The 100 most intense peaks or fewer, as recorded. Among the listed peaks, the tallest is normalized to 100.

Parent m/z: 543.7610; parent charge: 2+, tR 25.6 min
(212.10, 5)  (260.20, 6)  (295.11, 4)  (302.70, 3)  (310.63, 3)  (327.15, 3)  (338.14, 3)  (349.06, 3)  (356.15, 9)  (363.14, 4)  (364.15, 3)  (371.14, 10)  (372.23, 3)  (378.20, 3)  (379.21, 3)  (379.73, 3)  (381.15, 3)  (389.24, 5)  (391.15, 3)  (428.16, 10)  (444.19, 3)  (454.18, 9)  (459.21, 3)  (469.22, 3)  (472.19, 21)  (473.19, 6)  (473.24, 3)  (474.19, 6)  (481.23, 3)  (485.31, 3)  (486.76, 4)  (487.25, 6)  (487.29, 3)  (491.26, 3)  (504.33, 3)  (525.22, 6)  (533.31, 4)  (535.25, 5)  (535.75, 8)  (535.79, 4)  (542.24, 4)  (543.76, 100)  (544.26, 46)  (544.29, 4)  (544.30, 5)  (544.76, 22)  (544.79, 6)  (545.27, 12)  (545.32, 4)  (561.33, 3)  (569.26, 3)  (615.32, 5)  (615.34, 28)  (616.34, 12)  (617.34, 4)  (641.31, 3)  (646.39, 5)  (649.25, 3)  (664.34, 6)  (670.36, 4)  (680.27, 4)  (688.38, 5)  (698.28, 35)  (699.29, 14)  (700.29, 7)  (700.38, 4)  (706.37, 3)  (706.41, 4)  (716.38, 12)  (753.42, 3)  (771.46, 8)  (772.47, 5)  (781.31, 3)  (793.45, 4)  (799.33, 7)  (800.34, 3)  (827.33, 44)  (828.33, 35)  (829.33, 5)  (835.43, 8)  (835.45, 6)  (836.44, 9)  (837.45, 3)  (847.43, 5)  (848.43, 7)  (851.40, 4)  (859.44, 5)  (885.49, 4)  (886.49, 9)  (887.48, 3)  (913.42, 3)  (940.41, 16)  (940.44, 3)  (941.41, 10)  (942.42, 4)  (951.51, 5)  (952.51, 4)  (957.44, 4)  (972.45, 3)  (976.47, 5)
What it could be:
- QE(-18.01)MTPEELK | probable, 90%
Mods: dehydration on E2
Mass error: +1.0 ppm
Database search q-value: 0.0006
Annotated peaks: 260.20 y2, 389.24 y3, 615.34 y5, 716.38 y6, 847.43 y7, 371.14 b3, 472.19 b4, 698.28 b6, 827.33 b7, 940.41 b8, 940.44 y8-H2O, 454.18 b4-H2O, 680.27 b6-H2O, 212.10 a2, 444.19 a4, 799.33 a7, 535.25 prec-NH3++, 543.76 prec++, 338.14 internal PEE-H2O, 356.15 internal PEE, 473.19 b4 isotope, 544.26 prec++ isotope, 616.34 y5 isotope, 617.34 y5 2nd isotope, 699.29 b6 isotope, 700.29 b6 2nd isotope, 800.34 a7 isotope, 828.33 b7 isotope, 829.33 b7 2nd isotope, 941.41 b8 isotope, 942.42 b8 2nd isotope

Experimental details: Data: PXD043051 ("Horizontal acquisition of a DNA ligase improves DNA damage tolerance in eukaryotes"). The sample was sourced from Adineta vaga. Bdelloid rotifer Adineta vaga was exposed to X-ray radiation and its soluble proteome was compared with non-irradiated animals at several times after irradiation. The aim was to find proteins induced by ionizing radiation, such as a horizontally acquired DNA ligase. Sample details: material: whole animal soluble protein extract. Digestion of the proteins employed trypsin. The instrument was timsTOF Pro.